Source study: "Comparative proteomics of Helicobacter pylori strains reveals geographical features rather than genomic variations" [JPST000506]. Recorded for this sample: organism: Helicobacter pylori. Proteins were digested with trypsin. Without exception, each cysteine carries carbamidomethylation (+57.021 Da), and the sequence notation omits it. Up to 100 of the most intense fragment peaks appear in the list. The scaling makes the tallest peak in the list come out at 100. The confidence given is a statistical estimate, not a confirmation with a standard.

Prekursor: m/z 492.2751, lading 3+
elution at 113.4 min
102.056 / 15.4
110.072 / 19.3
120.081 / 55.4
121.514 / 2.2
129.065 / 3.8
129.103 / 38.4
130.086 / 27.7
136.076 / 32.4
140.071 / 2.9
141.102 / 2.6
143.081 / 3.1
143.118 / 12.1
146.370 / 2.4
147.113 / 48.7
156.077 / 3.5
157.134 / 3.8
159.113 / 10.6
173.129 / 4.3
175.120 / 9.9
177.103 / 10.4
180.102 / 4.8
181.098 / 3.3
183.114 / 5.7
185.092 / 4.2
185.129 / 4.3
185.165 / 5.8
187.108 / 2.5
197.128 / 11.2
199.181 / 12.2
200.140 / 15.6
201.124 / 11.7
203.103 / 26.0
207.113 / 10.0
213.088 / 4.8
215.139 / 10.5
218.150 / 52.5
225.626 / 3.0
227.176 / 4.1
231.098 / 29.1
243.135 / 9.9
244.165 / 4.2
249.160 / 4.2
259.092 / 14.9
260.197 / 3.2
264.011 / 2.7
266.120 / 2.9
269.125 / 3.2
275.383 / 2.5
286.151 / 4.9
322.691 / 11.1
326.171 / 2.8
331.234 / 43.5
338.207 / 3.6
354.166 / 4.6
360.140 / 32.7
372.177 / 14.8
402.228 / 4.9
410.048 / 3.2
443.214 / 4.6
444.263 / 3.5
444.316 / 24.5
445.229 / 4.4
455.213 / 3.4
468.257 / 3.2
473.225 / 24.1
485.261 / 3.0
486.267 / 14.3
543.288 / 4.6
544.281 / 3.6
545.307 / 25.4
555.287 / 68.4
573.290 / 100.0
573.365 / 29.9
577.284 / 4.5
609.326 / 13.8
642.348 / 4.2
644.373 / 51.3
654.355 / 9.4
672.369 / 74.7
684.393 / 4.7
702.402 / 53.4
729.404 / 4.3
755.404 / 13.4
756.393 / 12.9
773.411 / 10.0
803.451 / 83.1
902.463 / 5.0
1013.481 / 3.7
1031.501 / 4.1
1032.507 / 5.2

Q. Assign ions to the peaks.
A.
m/z 147.113: y1
m/z 218.150: y2
m/z 331.234: y3
m/z 444.316: y4
m/z 573.365: y5
m/z 702.402: y6
m/z 803.451: y7
m/z 402.228: y7(2+)
m/z 286.151: b2
m/z 486.267: b4
m/z 573.290: b5
m/z 672.369: b6
m/z 773.411: b7
m/z 902.463: b8
m/z 1031.501: b9
m/z 129.103: y1-18
m/z 130.086: y1-17
m/z 200.140: y2-18
m/z 201.124: y2-17
m/z 684.393: y6-18
m/z 269.125: b2-17
m/z 468.257: b4-18
m/z 555.287: b5-18
m/z 654.355: b6-18
m/z 755.404: b7-18
m/z 756.393: b7-17
m/z 443.214: b8-17(2+)
m/z 1013.481: b9-18
m/z 102.056: a1
m/z 545.307: a5
m/z 644.373: a6
m/z 157.134: IA-28 internal
m/z 159.113: SV-28 internal
m/z 185.129: IA internal
m/z 187.108: SV internal
m/z 199.181: II-28 internal
m/z 203.103: TE-28 internal
m/z 213.088: TE-18 internal
m/z 215.139: EI-28 internal
m/z 227.176: II internal
m/z 231.098: TE internal
m/z 243.135: EI internal
m/z 259.092: EE internal
m/z 354.166: EEI-18 internal
m/z 360.140: TEE internal
m/z 372.177: EEI internal
m/z 473.225: TEEI internal
m/z 485.261: EEII internal
m/z 1032.507: b9 isotope

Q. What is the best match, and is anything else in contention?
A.
* ERLSSVTEEIIAK: secure, 99%